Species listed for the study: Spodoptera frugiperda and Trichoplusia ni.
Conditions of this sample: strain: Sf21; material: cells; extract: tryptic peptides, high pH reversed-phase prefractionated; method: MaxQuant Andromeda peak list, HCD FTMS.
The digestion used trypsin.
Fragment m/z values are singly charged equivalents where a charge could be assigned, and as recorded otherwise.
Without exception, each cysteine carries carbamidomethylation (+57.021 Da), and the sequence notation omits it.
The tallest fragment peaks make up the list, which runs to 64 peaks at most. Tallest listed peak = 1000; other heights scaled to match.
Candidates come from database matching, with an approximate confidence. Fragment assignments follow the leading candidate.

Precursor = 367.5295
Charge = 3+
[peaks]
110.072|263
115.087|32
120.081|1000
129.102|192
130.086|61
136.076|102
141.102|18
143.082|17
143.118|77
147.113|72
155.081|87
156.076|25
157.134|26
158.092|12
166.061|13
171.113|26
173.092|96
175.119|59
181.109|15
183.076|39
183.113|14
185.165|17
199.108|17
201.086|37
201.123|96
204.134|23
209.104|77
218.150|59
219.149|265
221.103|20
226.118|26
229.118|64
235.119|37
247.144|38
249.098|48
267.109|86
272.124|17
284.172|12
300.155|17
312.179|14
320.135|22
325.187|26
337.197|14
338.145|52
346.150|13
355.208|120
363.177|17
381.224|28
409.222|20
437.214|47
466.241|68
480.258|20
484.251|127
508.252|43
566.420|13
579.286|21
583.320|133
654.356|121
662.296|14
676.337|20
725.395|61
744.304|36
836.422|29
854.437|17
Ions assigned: {"y1": 147.113, "y2": 218.150, "y3": 355.208, "y4": 484.251, "y5": 583.320, "y6": 654.356, "y7": 725.395, "y8": 854.437, "b2": 247.144, "y1-H2O": 129.102, "y1-NH3": 130.086, "y2-NH3": 201.123, "y3-H2O": 337.197, "y4-H2O": 466.241, "y8-H2O": 836.422, "a2": 219.149, "int. AA-CO": 115.087, "int. AA": 143.082, "int. AV-CO": 143.118, "int. AV": 171.113, "int. EA-CO": 173.092, "int. HA-CO": 181.109, "int. EA-H2O": 183.076, "int. EA": 201.086, "int. HA": 209.104, "int. VE": 229.118, "int. EH-H2O": 249.098, "int. EH": 267.109, "int. EAA": 272.124, "int. VEA": 300.155, "int. EHA-H2O": 320.135, "int. EHA": 338.145, "int. AVEH": 437.214, "immonium H": 110.072, "immonium F": 120.081}
Proposed peptide: FVEAAVEHAK
Probability correct: 0.99
Molecular formula: C50H77N13O15
Calculated mass: 1099.5662 Da
Cleavages seen: 8 of 9
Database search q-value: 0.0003
Neutral mass: 1099.567 Da
Residues whose order the peaks leave open: F1-V2